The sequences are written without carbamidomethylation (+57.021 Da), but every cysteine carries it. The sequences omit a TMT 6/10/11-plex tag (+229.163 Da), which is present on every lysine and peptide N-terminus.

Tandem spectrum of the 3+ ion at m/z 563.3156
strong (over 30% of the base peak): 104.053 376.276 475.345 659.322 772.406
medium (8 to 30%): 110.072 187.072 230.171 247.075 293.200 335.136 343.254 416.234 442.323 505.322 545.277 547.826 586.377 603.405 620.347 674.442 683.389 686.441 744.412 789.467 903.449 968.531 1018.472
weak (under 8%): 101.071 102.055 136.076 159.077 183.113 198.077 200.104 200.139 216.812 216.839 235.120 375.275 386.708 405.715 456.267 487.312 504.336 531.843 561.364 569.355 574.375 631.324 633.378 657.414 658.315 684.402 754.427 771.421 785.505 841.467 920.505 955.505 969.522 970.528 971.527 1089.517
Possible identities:
  PEINASNLDEK: 99%
Modified residues: only the fixed ones | Theoretical neutral mass: 1686.9194 Da | Intensity explained: 23% | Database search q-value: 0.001 | Source protein: Isopentenyl-diphosphate Delta-isomerase 1 (Idi1, O35760) | Neutral mass: 1686.925 Da
Fragment matches: imm. E 102.055 | tag ion 230.171 | y1 376.276 | b2 456.267 | y2-H2O 487.312 | y2 505.322 | b3 569.355 | y3 620.347 | b4 683.389 | b5 754.427 | b6 841.467 | b7 955.505

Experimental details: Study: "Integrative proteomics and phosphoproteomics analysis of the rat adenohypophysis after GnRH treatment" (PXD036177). organism=Rattus norvegicus. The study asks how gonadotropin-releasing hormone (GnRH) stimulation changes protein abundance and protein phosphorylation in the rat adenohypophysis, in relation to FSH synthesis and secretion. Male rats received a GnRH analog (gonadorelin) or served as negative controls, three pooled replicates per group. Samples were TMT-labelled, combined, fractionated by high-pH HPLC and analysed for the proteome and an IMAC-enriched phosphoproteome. Protease: trypsin. MS/MS on Q Exactive HF, fragmentation by HCD.